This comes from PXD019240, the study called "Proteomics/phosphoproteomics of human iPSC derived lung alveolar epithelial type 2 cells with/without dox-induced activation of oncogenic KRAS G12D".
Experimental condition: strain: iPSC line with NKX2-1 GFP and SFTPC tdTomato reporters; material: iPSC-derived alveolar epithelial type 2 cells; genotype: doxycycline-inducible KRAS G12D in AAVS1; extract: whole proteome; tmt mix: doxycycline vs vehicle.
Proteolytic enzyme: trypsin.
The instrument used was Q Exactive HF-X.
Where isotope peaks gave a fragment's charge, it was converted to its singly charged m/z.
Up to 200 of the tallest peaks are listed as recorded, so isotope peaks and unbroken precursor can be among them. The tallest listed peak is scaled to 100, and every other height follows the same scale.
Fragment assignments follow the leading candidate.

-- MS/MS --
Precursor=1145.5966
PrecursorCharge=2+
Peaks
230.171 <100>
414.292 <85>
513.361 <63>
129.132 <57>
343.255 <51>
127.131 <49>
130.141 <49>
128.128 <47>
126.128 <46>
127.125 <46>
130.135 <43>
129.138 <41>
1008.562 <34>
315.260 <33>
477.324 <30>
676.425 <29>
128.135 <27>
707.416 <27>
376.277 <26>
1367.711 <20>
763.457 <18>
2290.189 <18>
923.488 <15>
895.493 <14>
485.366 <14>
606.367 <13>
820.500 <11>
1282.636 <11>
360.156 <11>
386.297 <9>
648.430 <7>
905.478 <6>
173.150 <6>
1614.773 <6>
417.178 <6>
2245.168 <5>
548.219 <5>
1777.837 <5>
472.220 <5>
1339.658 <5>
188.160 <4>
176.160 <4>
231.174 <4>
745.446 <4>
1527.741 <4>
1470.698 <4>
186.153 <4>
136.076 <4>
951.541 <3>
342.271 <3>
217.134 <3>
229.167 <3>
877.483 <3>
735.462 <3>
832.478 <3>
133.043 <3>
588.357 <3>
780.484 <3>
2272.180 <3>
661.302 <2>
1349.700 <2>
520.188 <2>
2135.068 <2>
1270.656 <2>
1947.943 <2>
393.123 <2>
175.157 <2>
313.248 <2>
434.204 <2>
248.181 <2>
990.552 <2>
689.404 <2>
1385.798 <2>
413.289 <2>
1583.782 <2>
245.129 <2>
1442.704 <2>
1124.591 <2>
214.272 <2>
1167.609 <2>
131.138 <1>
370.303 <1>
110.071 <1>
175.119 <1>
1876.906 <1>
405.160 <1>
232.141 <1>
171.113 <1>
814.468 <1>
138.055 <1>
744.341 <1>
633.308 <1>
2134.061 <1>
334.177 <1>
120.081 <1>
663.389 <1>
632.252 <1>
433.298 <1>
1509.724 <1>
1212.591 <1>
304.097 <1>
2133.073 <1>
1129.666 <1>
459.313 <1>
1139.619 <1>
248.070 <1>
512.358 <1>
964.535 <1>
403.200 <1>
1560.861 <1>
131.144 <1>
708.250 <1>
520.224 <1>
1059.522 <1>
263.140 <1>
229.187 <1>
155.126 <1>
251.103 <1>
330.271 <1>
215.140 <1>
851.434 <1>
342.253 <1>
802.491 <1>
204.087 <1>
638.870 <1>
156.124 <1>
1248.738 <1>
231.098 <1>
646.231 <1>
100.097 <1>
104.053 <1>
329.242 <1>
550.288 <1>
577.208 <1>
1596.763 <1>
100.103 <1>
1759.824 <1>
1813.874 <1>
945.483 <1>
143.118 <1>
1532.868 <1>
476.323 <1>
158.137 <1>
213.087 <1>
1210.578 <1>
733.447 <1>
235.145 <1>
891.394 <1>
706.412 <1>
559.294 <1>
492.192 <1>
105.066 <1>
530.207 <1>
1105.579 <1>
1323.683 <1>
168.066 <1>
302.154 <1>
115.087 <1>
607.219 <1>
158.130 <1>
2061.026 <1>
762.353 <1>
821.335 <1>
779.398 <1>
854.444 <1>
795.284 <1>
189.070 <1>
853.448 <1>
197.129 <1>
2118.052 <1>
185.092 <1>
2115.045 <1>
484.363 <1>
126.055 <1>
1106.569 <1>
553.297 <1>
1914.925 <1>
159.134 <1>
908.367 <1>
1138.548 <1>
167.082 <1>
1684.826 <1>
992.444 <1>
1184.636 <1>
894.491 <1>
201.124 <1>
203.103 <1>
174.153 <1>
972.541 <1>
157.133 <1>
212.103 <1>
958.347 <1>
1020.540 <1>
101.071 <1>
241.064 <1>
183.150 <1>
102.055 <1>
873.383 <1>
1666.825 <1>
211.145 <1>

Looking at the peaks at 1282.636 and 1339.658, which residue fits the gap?
Difference 57.022, in line with glycine (G) (residue mass 57.021).

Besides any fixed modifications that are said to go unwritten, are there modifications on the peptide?
Yes: a TMT 6/10/11-plex tag on the N-terminus, carbamidomethylation on C6 and a TMT 6/10/11-plex tag on K16.

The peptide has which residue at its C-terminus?
Lysine (K)

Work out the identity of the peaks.
230.171 intact tag, 414.292 b(2), 513.361 b(3), 129.132 reporter ion, 343.255 b(1), 127.131 reporter ion, 130.141 reporter ion, 128.128 reporter ion, 126.128 reporter ion, 127.125 reporter ion, 130.135 reporter ion, 129.138 reporter ion, 1008.562 y(7), 315.260 a(1), 477.324 y(2), 676.425 b(4), 128.135 reporter ion, 707.416 y(4), 376.277 y(1), 1367.711 y(10), 763.457 b(5), 2290.189 p, 923.488 b(6), 895.493 a(6), 485.366 a(3), 606.367 y(3), 820.500 y(5), 1282.636 b(9), 360.156 internal-PFD, 386.297 a(2), 648.430 a(4), 905.478 b(6)-H2O, 1614.773 y(12), 417.178 internal-PFDG, 548.219 internal-PFDGM, 1777.837 y(13), 1339.658 b(10), 231.174 intact tag 13C, 745.446 b(5)-H2O, 1527.741 y(11), 1470.698 b(11), 136.076 Imm-Y, 951.541 y(6), 217.134 internal-PF-CO, 735.462 a(5), 133.043 Imm-C(cam), 588.357 y(3)-H2O, 661.302 internal-PFDGMI, 1349.700 y(10)-H2O, 520.188 internal-C[Carbamidomethyl]PFD, 1270.656 y(9), 1947.943 y(15), 990.552 y(7)-H2O, 689.404 y(4)-H2O, 1583.782 b(12), 245.129 internal-PF, 1442.704 a(11), 1167.609 b(8), 131.138 reporter ion, 1876.906 y(14), 405.160 internal-C[Carbamidomethyl]PF, 171.113 internal-AV, 334.177 internal-AVY, 120.081 Imm-F, 1509.724 y(11)-H2O, 304.097 internal-DGM, 459.313 y(2)-H2O, 1139.619 a(8), 248.070 internal-SC[Carbamidomethyl], 403.200 internal-GMIT, 131.144 reporter ion, 263.140 internal-VY, 251.103 internal-YS, 215.140 internal-IT, 802.491 y(5)-H2O, 231.098 internal-TE, 104.053 Imm-M, 1596.763 y(12)-H2O, 1759.824 y(13)-H2O, 1813.874 b(14), 143.118 internal-AV-CO, 213.087 internal-TE-H2O, 235.145 internal-VY-CO, 492.192 internal-SC[Carbamidomethyl]PF, 1105.579 y(8)-H2O, 302.154 internal-GMI, 189.070 internal-GM, 197.129 internal-IT-H2O, 553.297 y(8)-H2O++, 1914.925 b(15), 1684.826 b(13), 203.103 internal-TE-CO, 1020.540 b(7), 102.055 Imm-E, 1666.825 b(13)-H2O

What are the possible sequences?
#1 [TMT6plex]-IAVYSC[Carbamidomethyl]PFDGMITETK[TMT6plex]: 99%